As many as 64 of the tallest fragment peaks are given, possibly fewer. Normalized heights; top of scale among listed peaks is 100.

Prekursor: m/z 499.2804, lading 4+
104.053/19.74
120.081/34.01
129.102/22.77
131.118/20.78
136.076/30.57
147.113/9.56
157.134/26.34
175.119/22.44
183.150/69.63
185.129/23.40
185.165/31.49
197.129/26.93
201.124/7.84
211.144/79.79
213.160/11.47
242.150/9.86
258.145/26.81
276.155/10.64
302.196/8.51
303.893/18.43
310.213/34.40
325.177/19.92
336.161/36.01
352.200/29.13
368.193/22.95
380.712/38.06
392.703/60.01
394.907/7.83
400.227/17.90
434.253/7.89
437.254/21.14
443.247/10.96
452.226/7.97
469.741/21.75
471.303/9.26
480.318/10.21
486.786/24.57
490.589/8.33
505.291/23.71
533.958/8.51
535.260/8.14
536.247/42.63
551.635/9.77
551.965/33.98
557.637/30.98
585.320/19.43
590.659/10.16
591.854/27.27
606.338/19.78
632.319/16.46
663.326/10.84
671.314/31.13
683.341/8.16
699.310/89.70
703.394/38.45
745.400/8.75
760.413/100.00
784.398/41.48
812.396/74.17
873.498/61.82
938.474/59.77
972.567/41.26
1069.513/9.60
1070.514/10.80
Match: TYRDYLPLVLGPTAMRK [99%]
Modified residues: none
Molecular formula: C91H148N24O24S
Theoretical neutral mass: 1993.0819 Da
Mass error: +5.3 ppm
Bond coverage: 11 of 16
Measured neutral mass: 1993.092 Da
Order not shown by the fragments: T1-D4, P7-L8, M15-R16
Assigned peaks:
- 104.053: Imm-M
- 129.102: y1-H2O
- 136.076: Imm-Y
- 147.113: y1
- 183.150: int(LP-CO)
- 185.165: int(LV-CO)
- 211.144: int(LP)
- 213.160: int(LV)
- 310.213: int(PLV)
- 352.200: y6 2+
- 380.712: y7 2+
- 394.907: y11 3+
- 434.253: y3
- 437.254: y8 2+
- 480.318: int(PLVLG)
- 486.786: y9 2+
- 505.291: y4
- 536.247: b4
- 591.854: y11 2+
- 606.338: y5
- 671.314: a5
- 699.310: b5
- 703.394: y6
- 745.400: b13 2+
- 760.413: y7
- 784.398: a6
- 812.396: b6
- 873.498: y8
- 972.567: y9

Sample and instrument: Sample source (organism): Homo sapiens. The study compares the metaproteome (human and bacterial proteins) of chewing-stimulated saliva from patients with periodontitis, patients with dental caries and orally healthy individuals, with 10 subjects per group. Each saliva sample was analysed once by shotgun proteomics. Experimental condition: material: stimulated saliva; extract: LysC and trypsin digest; method: nano-LC C18 reversed phase, Q Exactive HF, top12 DDA HCD. Peptides were fragmented with HCD.